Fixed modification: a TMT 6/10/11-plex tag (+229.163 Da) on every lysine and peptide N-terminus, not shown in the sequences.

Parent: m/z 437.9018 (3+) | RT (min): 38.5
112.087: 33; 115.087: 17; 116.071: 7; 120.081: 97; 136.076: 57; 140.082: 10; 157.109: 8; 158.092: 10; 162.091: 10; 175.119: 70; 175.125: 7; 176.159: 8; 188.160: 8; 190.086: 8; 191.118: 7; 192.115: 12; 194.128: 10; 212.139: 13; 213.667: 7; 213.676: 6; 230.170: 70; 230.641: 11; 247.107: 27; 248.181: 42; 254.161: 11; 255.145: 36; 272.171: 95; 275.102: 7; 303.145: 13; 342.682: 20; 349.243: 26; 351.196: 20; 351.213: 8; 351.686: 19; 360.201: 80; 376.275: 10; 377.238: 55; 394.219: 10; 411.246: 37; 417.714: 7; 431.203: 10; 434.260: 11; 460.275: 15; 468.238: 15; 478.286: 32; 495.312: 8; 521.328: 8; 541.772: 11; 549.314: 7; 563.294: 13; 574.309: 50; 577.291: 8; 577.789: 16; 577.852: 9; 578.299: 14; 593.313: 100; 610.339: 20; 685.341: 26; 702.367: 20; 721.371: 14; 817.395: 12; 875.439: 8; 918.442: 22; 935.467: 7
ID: FTDQYRPR
Assignment confidence: 0.99
Molecular formula: C56[13C]4H91N16[15N]O16 | Theoretical neutral mass: 1310.6934 Da | Error: -7.5 ppm | Cleavages seen: 6 of 7 | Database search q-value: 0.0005 | Organism: Equus caballus | Order taken from the database: Y5-R6
Assignments: 593.313 [b_3] | 120.081 [immonium F] | 272.171 [y_2] | 360.201 [y_5^2+] | 175.119 [y_1] | 230.170 [tag ion] | 136.076 [immonium Y] | 377.238 [b_1] | 574.309 [y_4-NH3] | 411.246 [y_3-NH3] | 255.145 [y_2-NH3] | 112.087 [immonium R-NH3] | 478.286 [b_2] | 349.243 [a_1] | 918.442 [y_7-NH3] | 702.367 [y_5-NH3] | 351.686 [y_5-NH3^2+] | 460.275 [b_2-H2O] | 468.238 [y_7^2+] | 721.371 [b_4] | 817.395 [y_6-NH3] | 254.161 [y_2-H2O] | 158.092 [y_1-NH3] | 157.109 [y_1-H2O] | 417.714 [y_6^2+] | 935.467 [y_7]

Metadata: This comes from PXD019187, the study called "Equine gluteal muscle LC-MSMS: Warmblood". Taxonomy: Equus caballus. Experimental condition: strain: Warmblood; material: gluteus medius muscle; mixed groups: myofibrillar myopathy and control horses in one TMT10 set; extract: RIPA buffer protein extract, tryptic peptides. Proteins were cut into peptides with trypsin. The spectra were recorded on Q Exactive HF.